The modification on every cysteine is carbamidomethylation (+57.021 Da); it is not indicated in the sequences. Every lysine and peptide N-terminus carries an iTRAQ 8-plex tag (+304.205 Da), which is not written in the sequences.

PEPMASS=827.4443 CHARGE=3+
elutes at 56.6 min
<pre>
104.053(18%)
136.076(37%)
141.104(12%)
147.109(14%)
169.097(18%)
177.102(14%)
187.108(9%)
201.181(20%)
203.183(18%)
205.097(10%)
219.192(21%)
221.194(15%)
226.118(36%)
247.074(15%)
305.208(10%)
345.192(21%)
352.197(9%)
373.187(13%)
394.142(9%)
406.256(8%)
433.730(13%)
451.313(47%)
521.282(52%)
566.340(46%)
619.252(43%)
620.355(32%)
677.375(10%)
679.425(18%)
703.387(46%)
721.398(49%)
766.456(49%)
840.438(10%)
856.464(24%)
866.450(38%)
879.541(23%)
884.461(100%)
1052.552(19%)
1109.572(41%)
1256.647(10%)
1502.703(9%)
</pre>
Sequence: TDVTYPAGFMDVISIDK
Probability correct: 0.99
Close rivals: -
Modified residues: only the fixed ones | Precursor error: -0.8 ppm | Matched intensity: 83% | Protein's organism: Capra hircus
Peaks accounted for:
y1 +K	451.313
y2 +D	566.340
y3 +I	679.425
y4 +S	766.456
y5 +I	879.541
b1 +T	406.256
b2 +D	521.282
b3 +V	620.355
b4 +T	721.398
b5 +Y	884.461
b7 +PA	1052.552
b8 +G	1109.572
b9 +F	1256.647
b11 +MD	1502.703
y9-H2O++	677.375
b4-H2O	703.387
b5-H2O	866.450
a5	856.464
PA internal	169.097
GF-CO internal	177.102
GF internal	205.097
PAG internal	226.118
MD internal	247.074
PAGF internal	373.187
FMD internal	394.142
PAGFMD internal	619.252
imm. M	104.053
imm. Y	136.076

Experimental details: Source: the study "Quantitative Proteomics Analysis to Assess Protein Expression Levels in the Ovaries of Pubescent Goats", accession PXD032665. Sample origin: Capra hircus. Experimental condition: strain: Anhui white goat; material: ovary; itraq mix: prepubertal and pubertal ovaries. Peptides were generated by digestion with trypsin. Instrument for these spectra: Q Exactive HF.